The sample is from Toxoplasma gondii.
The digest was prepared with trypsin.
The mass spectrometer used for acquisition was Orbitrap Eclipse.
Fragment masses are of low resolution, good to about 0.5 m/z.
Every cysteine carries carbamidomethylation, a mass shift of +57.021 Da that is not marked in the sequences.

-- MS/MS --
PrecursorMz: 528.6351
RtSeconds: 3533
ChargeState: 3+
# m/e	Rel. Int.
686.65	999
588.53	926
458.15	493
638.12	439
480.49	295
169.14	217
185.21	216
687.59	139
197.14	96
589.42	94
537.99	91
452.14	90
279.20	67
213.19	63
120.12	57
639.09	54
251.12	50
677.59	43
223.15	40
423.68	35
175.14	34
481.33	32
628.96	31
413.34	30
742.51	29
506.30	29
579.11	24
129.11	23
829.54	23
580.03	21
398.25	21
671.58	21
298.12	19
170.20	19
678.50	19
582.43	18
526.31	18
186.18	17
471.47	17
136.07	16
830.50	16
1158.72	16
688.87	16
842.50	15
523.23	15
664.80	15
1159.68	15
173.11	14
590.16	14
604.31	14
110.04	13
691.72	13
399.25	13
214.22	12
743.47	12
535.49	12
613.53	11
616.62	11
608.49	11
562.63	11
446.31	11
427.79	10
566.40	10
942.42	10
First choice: LVPVTDLSPRPSFR
P(correct): 99%
Monoisotopic mass: 1582.8831 Da
Matched intensity: 74%
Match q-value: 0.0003
Protein match: Uncharacterized protein (TGME49_235380, S8EZW4)
Protein positions: 494-507
Residues the ladder does not order: L1-V2, V4-T5, P9-R10, P11-F13
Annotated peaks: 120.12 [Imm-F], 175.14 [y1], 185.21 [a2], 213.19 [b2], 413.34 [b8++], 423.68 [y7++], 452.14 [y12-H2O+++], 458.15 [y12+++], 480.49 [y8++], 506.30 [y4], 537.99 [y9++], 588.53 [y10++ or b11++], 628.96 [y11-H2O++], 638.12 [y11++], 677.59 [y12-H2O++], 686.65 [y12++], 742.51 [y6-NH3], 743.47 [y6-NH3 iso1]